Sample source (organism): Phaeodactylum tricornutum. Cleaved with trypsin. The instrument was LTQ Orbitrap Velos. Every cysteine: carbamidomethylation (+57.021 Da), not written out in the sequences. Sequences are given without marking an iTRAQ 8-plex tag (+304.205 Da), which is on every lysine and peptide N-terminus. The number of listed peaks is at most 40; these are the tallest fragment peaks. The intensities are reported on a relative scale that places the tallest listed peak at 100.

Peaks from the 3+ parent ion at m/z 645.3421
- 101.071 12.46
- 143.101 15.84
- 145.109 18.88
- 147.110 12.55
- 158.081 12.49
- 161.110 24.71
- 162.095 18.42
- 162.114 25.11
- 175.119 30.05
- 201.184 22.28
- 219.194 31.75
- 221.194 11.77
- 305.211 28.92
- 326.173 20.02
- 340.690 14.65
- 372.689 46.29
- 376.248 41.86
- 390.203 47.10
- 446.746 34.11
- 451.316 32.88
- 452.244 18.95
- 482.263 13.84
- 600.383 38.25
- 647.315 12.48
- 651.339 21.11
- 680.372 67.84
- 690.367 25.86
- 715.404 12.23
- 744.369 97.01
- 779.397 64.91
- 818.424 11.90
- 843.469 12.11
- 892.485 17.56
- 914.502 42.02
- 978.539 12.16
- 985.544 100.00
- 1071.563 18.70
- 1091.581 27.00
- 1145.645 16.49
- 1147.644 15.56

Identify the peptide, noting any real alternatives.
  M(ox)AQQIAAGVPPEM(ox)VR	0.99

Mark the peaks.
* 101.071 = imm. Q
* 175.119 = y_1
* 305.211 = cleaved tag
* 340.690 = y_6-CH4SO²⁺
* 372.689 = y_6²⁺
* 452.244 = b_1
* 647.315 = y_5
* 651.339 = b_3
* 680.372 = y_6-CH4SO
* 715.404 = b_4-CH4SO
* 744.369 = y_6
* 779.397 = b_4
* 892.485 = b_5
* 978.539 = y_10-CH4SO
* 1091.581 = b_8

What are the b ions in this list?
b1, b3, b4, b5 and b8.

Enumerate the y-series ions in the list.
y1, y5 and y6.

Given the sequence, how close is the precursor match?
Calculation gives m/z 645.3429, hence an error of -1.2 ppm.